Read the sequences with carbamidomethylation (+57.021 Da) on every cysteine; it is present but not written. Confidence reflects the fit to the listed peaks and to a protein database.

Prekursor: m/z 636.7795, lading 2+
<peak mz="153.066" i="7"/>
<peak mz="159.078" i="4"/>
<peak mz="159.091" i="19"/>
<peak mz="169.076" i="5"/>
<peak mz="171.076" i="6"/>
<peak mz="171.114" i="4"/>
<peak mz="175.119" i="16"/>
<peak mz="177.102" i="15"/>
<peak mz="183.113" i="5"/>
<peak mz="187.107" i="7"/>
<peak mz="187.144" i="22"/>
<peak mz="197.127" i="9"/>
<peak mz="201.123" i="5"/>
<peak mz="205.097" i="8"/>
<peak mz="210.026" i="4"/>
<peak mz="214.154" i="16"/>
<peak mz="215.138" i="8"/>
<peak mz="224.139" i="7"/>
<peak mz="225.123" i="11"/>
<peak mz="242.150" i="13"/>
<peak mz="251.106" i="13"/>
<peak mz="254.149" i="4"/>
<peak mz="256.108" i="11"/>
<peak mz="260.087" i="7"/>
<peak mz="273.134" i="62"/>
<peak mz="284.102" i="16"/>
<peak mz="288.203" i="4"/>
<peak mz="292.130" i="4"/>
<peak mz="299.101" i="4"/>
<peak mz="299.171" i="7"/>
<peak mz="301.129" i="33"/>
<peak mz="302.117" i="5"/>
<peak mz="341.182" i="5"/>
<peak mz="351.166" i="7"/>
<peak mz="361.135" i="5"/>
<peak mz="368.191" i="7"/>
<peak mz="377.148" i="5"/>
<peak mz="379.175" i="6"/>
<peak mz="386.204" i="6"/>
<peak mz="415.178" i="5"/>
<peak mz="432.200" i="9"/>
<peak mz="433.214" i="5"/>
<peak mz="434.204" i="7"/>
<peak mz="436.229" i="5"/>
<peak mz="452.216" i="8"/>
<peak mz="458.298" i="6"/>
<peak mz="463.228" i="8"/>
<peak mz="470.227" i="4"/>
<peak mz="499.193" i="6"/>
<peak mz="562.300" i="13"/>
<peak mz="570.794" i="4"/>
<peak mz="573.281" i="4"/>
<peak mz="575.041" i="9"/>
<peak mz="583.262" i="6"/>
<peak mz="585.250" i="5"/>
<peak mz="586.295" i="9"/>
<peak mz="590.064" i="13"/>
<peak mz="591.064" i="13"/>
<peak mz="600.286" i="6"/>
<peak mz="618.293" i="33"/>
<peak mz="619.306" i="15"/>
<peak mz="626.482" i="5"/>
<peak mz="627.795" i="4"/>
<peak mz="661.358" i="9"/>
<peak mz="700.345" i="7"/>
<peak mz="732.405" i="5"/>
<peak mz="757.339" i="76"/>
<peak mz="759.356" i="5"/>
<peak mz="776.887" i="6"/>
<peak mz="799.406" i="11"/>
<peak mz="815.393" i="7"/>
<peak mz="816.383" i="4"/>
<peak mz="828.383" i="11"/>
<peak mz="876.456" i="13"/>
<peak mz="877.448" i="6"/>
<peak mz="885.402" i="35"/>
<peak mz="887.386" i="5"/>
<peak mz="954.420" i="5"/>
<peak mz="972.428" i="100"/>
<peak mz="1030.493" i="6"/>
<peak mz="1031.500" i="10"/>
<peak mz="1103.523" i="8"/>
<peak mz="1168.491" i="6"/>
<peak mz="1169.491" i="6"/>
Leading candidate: NWSGAPNNPCR (confidence 0.99)
Modifications: only the fixed ones; Explained intensity: 42%; Measured neutral mass: 1271.544 Da
Annotated peaks:
159.09: immonium W
175.12: y1
273.13: a2
284.10: b2-17
301.13: b2
379.18: y6(2+)
415.18: y3-17
432.20: y3
499.19: b5-17
757.34: y6
828.38: y7
885.40: y8
954.42: y9-18
972.43: y9

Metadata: This one is from Nicotiana benthamiana. Sample conditions: material: leaf; treatment: biotin labelling; time: 2 h; extract: streptavidin enrichment of biotinylated proteins. Enzymatic digestion was performed using trypsin. Fragment spectra were generated by HCD and measured on Q Exactive.